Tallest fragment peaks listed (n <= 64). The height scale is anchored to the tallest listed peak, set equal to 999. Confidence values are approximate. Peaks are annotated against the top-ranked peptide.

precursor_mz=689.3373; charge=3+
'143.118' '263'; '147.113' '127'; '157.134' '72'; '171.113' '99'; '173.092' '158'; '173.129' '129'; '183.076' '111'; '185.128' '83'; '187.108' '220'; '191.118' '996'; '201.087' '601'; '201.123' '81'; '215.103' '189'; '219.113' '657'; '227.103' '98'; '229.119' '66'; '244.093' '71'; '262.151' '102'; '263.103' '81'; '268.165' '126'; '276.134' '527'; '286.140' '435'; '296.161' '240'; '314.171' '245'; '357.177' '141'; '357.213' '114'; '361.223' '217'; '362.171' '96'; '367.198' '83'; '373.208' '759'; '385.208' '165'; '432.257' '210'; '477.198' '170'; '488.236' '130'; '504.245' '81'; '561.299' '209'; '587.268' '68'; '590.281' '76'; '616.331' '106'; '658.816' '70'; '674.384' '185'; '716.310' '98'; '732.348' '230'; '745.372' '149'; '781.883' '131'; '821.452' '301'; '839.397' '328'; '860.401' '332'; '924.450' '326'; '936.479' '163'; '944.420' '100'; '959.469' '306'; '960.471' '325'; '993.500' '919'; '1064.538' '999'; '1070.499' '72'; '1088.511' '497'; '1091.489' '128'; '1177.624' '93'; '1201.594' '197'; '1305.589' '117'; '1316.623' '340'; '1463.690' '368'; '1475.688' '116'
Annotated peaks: 147.11 y1 +K; 373.21 y3 +PE; 187.11 y3++; 488.24 y4 +D; 616.33 y5 +K; 745.37 y6 +E; 860.40 y7 +D; 959.47 y8 +V; 1088.51 y9 +E; 1201.59 y10 +I; 1316.62 y11 +D; 658.82 y11++; 1463.69 y12 +F; 732.35 y12++; 781.88 y13++ +V; 839.40 y14++ +D; 924.45 y16++ +GI; 219.11 b2 +FA; 276.13 b3 +G; 504.25 b5 +ID; 1070.50 y9-H2O; 191.12 a2; 143.12 int(GI-CO); 171.11 int(GI); 201.12 int(ID-CO); 215.10 int(DV); 227.10 int(PE); 229.12 int(ID); 263.10 int(FD); 286.14 int(GID); 357.18 int(AGID); 362.17 int(DVF); 385.21 int(GIDV); 477.20 int(DVFD); 960.47 y8 M+1
Hits:
- FAGIDVFDIEVDEKDPEK (firm, 99%)
Modifications: none | Precursor error: +0.4 ppm | Share of listed intensity explained: 60% | Bonds covered: 15 of 17 | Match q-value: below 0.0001 | Protein: Malic enzyme (NAD-binding) (maeA, Q0K6Z3) | Position in protein: 117-134 | Precursor neutral mass: 2064.990 Da | Residues whose order the peaks leave open: F1-A2, P16-E17

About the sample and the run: Organism: Cupriavidus necator H16. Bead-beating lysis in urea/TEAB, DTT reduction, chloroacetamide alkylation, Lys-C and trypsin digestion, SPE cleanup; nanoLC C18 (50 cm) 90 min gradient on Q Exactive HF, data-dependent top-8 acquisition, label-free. Experimental condition: strain: H16 (DSM 428); genome: GCA_000009285.2; material: whole cells; setting: chemostat steady state; medium: minimal medium, ammonium limitation (fructose carbon source); dilution rate: 0.25 per hour. Digestion: trypsin. Spectra were recorded on Q Exactive HF using HCD fragmentation.